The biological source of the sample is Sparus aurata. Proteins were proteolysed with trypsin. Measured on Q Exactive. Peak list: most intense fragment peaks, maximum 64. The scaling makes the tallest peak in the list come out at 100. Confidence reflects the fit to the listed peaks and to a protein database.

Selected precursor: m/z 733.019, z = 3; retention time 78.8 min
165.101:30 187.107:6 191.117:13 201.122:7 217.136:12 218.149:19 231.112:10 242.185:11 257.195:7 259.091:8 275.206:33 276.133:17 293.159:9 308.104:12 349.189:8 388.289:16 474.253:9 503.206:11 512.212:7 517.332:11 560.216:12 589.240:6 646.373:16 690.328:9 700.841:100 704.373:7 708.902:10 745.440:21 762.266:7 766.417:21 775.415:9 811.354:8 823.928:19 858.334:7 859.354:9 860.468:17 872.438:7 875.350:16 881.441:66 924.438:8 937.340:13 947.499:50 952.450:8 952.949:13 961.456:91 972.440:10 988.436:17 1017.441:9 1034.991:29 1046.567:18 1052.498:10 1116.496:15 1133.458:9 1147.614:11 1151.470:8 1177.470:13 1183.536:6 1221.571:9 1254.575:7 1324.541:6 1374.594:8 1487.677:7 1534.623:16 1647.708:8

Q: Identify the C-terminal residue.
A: Lysine, i.e. K.

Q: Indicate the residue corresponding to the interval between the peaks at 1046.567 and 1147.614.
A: Taking the difference yields 101.047, in agreement with threonine (T), residue mass 101.048.

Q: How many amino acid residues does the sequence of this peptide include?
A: Residues: 19.

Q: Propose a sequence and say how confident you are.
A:
- GAFC[Carbamidomethyl]DDDRITVSDVEEIKK - 0.99

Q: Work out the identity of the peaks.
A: 187.11 [int(VS)] | 201.12 [int(TV)] | 242.19 [int(IK)] | 257.20 [y2-18] | 259.09 [int(EE)] | 275.21 [y2] | 276.13 [b3] | 308.10 [int(FC[Carbamidomethyl])] | 388.29 [y3] | 474.25 [y8(2+)] | 517.33 [y4] | 646.37 [y5] | 690.33 [y17(3+)] | 708.90 [y12(2+)] | 745.44 [y6] | 766.42 [y13(2+)] | 823.93 [y14(2+)] | 860.47 [y7] | 872.44 [y15-18(2+)] | 881.44 [y15(2+)] | 937.34 [b8] | 947.50 [y8] | 952.45 [y16-18(2+)] | 952.95 [y16-17(2+)] | 961.46 [y16(2+)] | 1034.99 [y17(2+)] | 1046.57 [y9] | 1133.46 [b10-18] | 1147.61 [y10] | 1151.47 [b10]